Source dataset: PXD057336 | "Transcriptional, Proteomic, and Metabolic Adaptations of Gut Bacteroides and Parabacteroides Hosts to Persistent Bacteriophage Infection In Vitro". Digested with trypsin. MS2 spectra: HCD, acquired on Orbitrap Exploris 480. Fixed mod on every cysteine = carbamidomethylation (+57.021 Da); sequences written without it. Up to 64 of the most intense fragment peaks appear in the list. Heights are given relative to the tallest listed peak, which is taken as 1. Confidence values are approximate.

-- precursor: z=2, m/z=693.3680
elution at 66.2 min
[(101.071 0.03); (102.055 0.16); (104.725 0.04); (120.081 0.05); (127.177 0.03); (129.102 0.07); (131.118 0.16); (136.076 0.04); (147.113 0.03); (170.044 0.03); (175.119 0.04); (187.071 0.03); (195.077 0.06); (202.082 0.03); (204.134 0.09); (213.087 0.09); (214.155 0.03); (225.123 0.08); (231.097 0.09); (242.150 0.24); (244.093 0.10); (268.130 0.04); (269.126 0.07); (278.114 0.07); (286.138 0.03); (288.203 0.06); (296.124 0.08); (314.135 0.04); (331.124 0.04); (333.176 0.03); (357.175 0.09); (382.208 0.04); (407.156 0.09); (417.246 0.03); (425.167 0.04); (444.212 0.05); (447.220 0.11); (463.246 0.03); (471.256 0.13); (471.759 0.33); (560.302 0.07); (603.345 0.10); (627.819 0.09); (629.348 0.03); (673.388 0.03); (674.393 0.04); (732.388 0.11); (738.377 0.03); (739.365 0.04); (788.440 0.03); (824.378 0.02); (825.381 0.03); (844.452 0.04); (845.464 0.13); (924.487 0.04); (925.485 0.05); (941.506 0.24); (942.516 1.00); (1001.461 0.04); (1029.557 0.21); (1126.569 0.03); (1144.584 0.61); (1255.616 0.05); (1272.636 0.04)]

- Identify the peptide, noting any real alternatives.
  IQDSPIESVEIR
Probability correct: 99%

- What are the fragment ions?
  101.071: immonium Q, 102.055: immonium E, 175.119: y1, 214.155: a2, 225.123: b2-NH3, 242.150: b2, 244.093: int. QD, 288.203: y2, 331.124: int. QDS, 357.175: b3, 417.246: y3, 444.212: b4, 463.246: y8-NH3++, 471.759: y8++, 603.345: y5, 627.819: y11-H2O++, 732.388: y6, 845.464: y7, 925.485: y8-NH3, 942.516: y8, 1029.557: y9, 1126.569: y10-H2O, 1144.584: y10, 1255.616: y11-NH3, 1272.636: y11

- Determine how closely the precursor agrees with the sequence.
  The computed m/z is 693.3672; the error is therefore +1.2 ppm.

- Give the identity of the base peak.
  Assignment for m/z 942.516: y8, i.e. the last 8 residues (PIESVEIR), charge 1+.